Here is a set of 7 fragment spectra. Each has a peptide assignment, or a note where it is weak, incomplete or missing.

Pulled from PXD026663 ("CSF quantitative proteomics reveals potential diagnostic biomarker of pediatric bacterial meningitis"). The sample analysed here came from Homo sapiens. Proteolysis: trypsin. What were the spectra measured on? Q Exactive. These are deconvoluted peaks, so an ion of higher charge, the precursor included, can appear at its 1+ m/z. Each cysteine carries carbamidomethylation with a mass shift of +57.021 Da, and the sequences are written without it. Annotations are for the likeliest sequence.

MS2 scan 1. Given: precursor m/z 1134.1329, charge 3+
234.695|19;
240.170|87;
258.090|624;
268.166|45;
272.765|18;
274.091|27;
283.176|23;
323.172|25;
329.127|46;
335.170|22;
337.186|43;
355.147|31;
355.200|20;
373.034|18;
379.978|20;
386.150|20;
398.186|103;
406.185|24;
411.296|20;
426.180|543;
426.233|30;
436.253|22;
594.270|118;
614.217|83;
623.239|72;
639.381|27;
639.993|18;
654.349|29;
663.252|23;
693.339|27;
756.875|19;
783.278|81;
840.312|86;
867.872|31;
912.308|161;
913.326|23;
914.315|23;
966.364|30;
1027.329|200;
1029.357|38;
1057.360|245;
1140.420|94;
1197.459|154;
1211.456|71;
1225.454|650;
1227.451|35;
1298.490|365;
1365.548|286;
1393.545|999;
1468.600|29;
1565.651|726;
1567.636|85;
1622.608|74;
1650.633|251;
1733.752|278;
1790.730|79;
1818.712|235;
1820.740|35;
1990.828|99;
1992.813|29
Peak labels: b13-NH3 at 1393.55; y14 at 1565.65; b11-NH3 at 1225.45; int PC at 258.09; int CPAP at 426.18; y11 at 1298.49; y16 at 1733.75; b15-NH3 at 1650.63; b9-NH3 at 1057.36; b17-NH3 at 1818.71; y8 at 1027.33; y7 at 912.31; int PAPAPC at 594.27; y18 at 1990.83; y9 at 1140.42; b7-NH3 at 840.31; b5-NH3 at 614.22; y6 at 783.28; y5 at 623.24; y10 at 1211.46; int CPA at 329.13; int PGI at 268.17; int PAPA at 337.19; int PGISA at 426.23; y13 at 1468.60; int PAPG at 323.17; y3 at 406.19; int PAPGI at 436.25; int GCPA at 386.15; int PGIS at 355.20
Call: CGPCRPEGCPAPAPCPAPGISALDECGCCAR
Confidence in the match: high, 90%
Next best: n/a
Backbone bonds with an ion: 12 of 30
Protein: Insulin-like growth factor-binding protein-like 1 (IGFBPL1, Q8WX77)
Organism: Homo sapiens

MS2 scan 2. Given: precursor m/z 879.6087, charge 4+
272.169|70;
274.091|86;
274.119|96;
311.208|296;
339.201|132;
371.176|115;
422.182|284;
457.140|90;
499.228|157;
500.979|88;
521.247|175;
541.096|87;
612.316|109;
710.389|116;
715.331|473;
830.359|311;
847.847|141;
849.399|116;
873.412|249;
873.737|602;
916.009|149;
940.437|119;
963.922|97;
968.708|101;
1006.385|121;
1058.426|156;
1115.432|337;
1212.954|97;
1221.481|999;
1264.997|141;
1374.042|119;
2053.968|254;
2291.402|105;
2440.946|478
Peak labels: y21 2+ at 1221.48; b23-NH3 at 2440.95; y6 at 715.33; b21 2+ at 1115.43; y7 at 830.36; a4 at 311.21; y3 at 422.18; y4 at 521.25; b5 at 499.23; y18 2+ at 1058.43; y24 3+ at 916.01; y14-H2O 2+ at 847.85; y22 2+ at 1265.00; b4 at 339.20; y27 3+ at 1006.39; int PLC at 371.18; b6 at 612.32; y26 3+ at 968.71; y21-NH3 2+ at 1212.95
Call: AGPLCLGTGCSPDNGGCEHECVEEVDGHVSCR
Confidence in the match: high, 90%
Next best: n/a
Backbone bonds with an ion: 12 of 31
Protein: Endosialin (CD248, Q9HCU0)
Organism: Homo sapiens

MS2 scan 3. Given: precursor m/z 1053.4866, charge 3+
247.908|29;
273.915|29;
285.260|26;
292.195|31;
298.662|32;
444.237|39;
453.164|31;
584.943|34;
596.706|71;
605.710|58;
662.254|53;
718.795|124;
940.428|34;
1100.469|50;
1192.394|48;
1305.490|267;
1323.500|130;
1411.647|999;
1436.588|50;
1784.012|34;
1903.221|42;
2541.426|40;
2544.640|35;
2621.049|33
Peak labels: y11 at 1411.65; b15-H2O at 1305.49; b15 at 1323.50; b16 2+ at 718.80; b14-H2O 2+ at 596.71; b14 2+ at 605.71; b15 2+ at 662.25; y8 at 1100.47; b16 at 1436.59; b14-H2O at 1192.39; y7 at 940.43
Call: [-17.0265]-QGGAHCGDDGAGGSLLVLVPTLCPLCEEHR
Confidence in the match: low, 60%
Next best: n/a

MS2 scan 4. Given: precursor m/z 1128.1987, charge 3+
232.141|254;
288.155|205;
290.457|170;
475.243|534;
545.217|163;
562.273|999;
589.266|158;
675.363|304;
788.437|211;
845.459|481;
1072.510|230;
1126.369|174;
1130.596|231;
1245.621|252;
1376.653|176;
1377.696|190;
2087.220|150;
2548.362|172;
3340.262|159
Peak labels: y5 at 562.27; y4 at 475.24; y8 at 845.46; y6 at 675.36; y2 at 232.14; y12 at 1245.62; y11 at 1130.60; b10 at 1072.51; y7 at 788.44; int TVS at 288.16; y13 at 1376.65; int PGTSSD at 545.22; b6 at 589.27
Call: M[+15.9949]GPTVSPICLPGTSSDYNLMDGDLGLISGWGR
Confidence in the match: high, 90%
Next best: n/a
Backbone bonds with an ion: 11 of 31
Protein: Complement C1s subcomponent (C1S, P09871)
Organism: Homo sapiens

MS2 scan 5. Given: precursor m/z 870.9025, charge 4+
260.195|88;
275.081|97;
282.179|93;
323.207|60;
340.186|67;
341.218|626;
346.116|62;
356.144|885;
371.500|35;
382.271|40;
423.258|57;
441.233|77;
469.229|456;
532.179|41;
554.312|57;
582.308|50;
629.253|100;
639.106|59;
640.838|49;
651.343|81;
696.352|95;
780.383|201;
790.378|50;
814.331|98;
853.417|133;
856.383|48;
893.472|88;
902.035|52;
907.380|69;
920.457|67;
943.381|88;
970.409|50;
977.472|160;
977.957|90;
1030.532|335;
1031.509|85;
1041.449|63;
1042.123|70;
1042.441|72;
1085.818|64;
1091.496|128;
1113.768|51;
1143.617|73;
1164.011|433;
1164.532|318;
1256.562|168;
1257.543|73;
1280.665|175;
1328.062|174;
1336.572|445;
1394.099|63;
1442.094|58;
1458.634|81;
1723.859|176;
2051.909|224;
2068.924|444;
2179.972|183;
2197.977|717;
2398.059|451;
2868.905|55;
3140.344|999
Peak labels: y26 at 3140.34; int PEE at 356.14; y18 at 2197.98; b3 at 341.22; int LPEE at 469.23; y20 at 2398.06; y22 2+ at 1336.57; y17 at 2068.92; y19 2+ at 1164.01; y8 at 1030.53; y17-NH3 at 2051.91; y6 at 780.38; y18-H2O at 2179.97; y14 at 1723.86; y10 at 1280.67; y22-NH3 2+ at 1328.06; y21 2+ at 1256.56; y16 2+ at 977.47; y14-H2O 2+ at 853.42; int PEEIC at 629.25; int CN at 275.08; b6 at 696.35; y2 at 260.20; y7 at 893.47; y5 at 651.34; y9 at 1143.62; int LPE at 340.19; int CNA at 346.12; b3-H2O at 323.21; y3 at 423.26; y10 2+ at 640.84
Call: NILPEEICNAEEDDDSNLEHLHLENNYIK
Confidence in the match: very high, 99%
Next best: n/a
Backbone bonds with an ion: 18 of 28
Protein: Extracellular matrix protein 2 (ECM2, O94769)
Organism: Homo sapiens

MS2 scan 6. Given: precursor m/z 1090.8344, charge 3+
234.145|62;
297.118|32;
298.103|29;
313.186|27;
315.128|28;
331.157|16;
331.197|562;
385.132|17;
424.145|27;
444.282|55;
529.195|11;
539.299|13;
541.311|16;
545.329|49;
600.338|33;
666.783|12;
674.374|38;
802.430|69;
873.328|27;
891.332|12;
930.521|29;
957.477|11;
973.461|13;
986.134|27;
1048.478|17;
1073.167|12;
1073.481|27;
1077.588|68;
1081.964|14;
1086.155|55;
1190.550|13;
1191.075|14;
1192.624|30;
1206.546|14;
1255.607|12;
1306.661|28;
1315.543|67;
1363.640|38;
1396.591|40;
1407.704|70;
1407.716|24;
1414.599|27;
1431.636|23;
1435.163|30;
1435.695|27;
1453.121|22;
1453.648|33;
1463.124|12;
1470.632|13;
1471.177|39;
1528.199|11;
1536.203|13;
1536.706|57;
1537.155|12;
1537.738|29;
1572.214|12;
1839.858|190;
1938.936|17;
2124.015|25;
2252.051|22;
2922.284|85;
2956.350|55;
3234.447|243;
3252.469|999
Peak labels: y3 at 331.20; y16 at 1839.86; b27-H2O at 2922.28; y7 at 802.43; y9 at 1077.59; b13-NH3 at 1315.54; y2 at 234.15; y27 at 2956.35; y4 at 444.28; y5 at 545.33; y6 at 674.37; b3-H2O at 297.12; y10 at 1192.62; y26 2+ at 1435.16; y8 at 930.52; b3-NH3 at 298.10; y11 at 1306.66; b3 at 315.13; y3-H2O at 313.19; b14-NH3 at 1414.60; b9-H2O at 873.33; y19 at 2124.02; y12 at 1407.72; b14 at 1431.64; y20 at 2252.05; y17 at 1938.94; b4-NH3 at 385.13; b27 2+ at 1470.63; y28 2+ at 1536.20; y9 2+ at 539.30; b13 2+ at 666.78; b9 at 891.33; b6-NH3 at 529.20
Call: QADSGSSEEKQNAVSSEETNDFKQETLPSK
Confidence in the match: very high, 99%
Next best: n/a
Backbone bonds with an ion: 19 of 29
Protein: Isoform 3 of Osteopontin (SPP1, P10451-3)
Organism: Homo sapiens

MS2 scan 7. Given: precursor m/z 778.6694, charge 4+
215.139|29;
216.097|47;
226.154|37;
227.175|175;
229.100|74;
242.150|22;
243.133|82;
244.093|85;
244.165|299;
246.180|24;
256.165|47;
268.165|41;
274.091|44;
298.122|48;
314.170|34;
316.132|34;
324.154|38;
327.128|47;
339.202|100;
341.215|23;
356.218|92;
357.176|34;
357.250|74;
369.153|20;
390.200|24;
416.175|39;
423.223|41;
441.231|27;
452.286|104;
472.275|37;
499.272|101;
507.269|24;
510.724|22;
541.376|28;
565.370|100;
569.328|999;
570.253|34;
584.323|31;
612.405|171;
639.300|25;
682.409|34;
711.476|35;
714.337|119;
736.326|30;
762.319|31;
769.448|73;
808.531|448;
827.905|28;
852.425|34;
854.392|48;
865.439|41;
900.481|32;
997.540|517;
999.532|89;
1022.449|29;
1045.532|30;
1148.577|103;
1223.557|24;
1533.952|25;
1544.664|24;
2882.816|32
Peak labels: y8 at 808.53; y2 at 244.17; b2 at 227.18; y6 at 612.41; int PVAAI at 452.29; int PVAAIL at 565.37; int PVAA at 339.20; b3 at 356.22; y3 at 357.25; int AAI at 256.17; int PVA at 268.17; b14-H2O 2+ at 865.44; y2-H2O at 226.15; y7 at 711.48; int LDQ at 357.18; b5 at 584.32; y5 at 541.38; int VAA at 242.15
Call: LIELDQYLDKDHYTLIDQSPVAAILPK
Confidence in the match: high, 90%
Next best: n/a
Backbone bonds with an ion: 9 of 26
Protein: Ectonucleotide pyrophosphatase/phosphodiesterase family member 5 (ENPP5, Q9UJA9)
Organism: Homo sapiens